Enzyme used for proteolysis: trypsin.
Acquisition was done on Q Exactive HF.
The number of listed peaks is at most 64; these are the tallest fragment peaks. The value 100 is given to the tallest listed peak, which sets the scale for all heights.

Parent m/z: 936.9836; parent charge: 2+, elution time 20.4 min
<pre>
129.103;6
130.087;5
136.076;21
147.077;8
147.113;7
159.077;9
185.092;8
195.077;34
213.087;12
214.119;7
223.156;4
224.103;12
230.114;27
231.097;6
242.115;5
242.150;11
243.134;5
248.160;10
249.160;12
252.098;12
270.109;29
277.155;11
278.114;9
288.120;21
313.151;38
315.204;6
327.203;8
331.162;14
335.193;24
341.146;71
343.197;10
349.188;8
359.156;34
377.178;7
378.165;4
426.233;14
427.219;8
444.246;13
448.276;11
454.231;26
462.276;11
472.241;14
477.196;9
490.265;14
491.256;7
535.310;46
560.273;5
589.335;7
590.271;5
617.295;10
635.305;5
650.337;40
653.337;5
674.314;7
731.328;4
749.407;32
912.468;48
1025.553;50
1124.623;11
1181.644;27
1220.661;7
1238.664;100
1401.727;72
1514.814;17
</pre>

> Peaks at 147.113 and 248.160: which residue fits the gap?
The interval measures 101.047 and matches threonine (T), residue mass 101.048.

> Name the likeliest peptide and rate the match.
{"ETGALYGGVLYVDSLSTK": "99%"}

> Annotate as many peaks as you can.
1238.664 is y12, 1401.727 is y13, 341.146 is b4-H2O, 1025.553 is y9, 912.468 is y8, 535.310 is y5, 650.337 is y6, 359.156 is b4, 749.407 is y7, 270.109 is b3-H2O, 1181.644 is y11, 230.114 is int TGA, 454.231 is b5-H2O, 335.193 is y3, 288.120 is b3, 136.076 is imm. Y, 1514.814 is y14, 472.241 is b5, 331.162 is a4, 444.246 is a5, 213.087 is b2-H2O, 249.160 is int LY-CO, 242.150 is int GAL, 448.276 is y4, 1124.623 is y10, 277.155 is int LY, 617.295 is b6-H2O, 343.197 is int TGAL, 248.160 is y2, 159.077 is int TG, 278.114 is int YGG, 327.203 is int GGVL, 674.314 is b7-H2O, 214.119 is int GGV, 147.113 is y1, 1220.661 is y12-H2O, 129.103 is y1-H2O, 231.097 is b2, 130.087 is y1-NH3, 635.305 is b6, 378.165 is int YVD

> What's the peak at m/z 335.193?
Assignment for m/z 335.193: y3, i.e. the last 3 residues (STK), charge 1+.

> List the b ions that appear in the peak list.
b2, b3, b4, b5 and b6.

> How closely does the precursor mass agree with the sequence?
Calculation gives m/z 936.9831, hence an error of +0.5 ppm.

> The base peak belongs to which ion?
What appears at m/z 1238.664 is y12, namely the last 12 residues (GGVLYVDSLSTK), charge 1+.